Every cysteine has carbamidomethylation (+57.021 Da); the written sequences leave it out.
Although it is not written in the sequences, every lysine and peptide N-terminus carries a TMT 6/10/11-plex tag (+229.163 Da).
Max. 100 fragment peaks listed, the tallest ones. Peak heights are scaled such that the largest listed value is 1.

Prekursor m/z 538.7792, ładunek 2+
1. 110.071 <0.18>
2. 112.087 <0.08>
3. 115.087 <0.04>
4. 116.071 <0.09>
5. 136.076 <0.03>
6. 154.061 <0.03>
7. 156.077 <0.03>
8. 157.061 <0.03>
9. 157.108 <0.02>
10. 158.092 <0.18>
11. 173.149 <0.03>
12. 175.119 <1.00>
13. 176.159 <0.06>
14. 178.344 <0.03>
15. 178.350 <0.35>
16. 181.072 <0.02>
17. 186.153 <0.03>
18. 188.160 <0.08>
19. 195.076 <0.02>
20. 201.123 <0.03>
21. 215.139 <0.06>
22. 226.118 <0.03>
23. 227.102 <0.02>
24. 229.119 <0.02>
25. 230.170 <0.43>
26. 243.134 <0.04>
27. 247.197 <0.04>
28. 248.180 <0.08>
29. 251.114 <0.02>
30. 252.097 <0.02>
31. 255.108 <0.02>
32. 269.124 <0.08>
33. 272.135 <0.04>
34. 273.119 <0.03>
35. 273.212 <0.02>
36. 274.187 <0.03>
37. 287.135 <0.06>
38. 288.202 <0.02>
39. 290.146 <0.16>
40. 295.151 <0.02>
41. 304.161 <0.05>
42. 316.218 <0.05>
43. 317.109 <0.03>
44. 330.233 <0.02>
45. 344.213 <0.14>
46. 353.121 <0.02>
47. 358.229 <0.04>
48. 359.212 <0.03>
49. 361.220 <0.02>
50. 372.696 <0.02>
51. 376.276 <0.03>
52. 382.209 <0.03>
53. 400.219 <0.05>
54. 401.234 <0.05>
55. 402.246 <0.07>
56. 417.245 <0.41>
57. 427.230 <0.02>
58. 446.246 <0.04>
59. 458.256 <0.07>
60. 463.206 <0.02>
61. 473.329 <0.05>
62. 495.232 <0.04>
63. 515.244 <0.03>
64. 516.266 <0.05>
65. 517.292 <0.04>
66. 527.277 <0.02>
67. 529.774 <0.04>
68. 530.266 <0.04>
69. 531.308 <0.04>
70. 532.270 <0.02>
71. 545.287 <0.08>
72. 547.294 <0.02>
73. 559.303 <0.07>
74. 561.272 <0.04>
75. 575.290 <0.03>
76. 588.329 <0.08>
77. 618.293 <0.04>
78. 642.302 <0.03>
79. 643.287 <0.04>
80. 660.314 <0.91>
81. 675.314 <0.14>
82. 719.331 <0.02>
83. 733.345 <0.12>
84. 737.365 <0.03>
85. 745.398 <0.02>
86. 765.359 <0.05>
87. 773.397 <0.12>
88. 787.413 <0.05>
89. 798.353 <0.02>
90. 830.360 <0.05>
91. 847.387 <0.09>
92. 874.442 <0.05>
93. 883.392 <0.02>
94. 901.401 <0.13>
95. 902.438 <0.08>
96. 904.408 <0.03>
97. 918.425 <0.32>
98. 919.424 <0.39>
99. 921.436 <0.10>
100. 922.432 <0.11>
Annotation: 112.087 [imm R-NH3]; 157.108 [y1-H2O]; 158.092 [y1-NH3]; 175.119 [y1]; 201.123 [int DL-CO]; 215.139 [int LE-CO]; 229.119 [int DL]; 230.170 [intact tag]; 243.134 [int LE]; 287.135 [y2-NH3]; 304.161 [y2]; 316.218 [a1]; 317.109 [int GGSD]; 344.213 [b1]; 400.219 [y3-NH3]; 401.234 [b2]; 417.245 [y3]; 458.256 [b3]; 515.244 [y4-NH3]; 517.292 [a4]; 527.277 [b4-H2O]; 529.774 [parent-H2O^2+]; 530.266 [parent-NH3^2+]; 532.270 [y4]; 545.287 [b4]; 642.302 [b5-H2O]; 643.287 [b5-NH3]; 660.314 [b5]; 733.345 [y7]; 745.398 [a6]; 773.397 [b6]; 874.442 [a7]; 902.438 [b7]
Putative peptide: NGGSDLER (confidence 0.99)
Modified residues: only the fixed ones
Elemental formula: C40[13C]4H74N13[15N]O17
Precursor error: -2.1 ppm
Bond coverage: 7 of 7
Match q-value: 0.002

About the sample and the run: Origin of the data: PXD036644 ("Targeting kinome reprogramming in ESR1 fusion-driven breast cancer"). The study's record names Homo sapiens and Mus musculus. Sample details: material: patient-derived xenograft tumor; clinical group: ER-positive breast cancer; fraction: 05. Cleavage enzyme: trypsin. Which instrument and fragmentation? LTQ Orbitrap and HCD.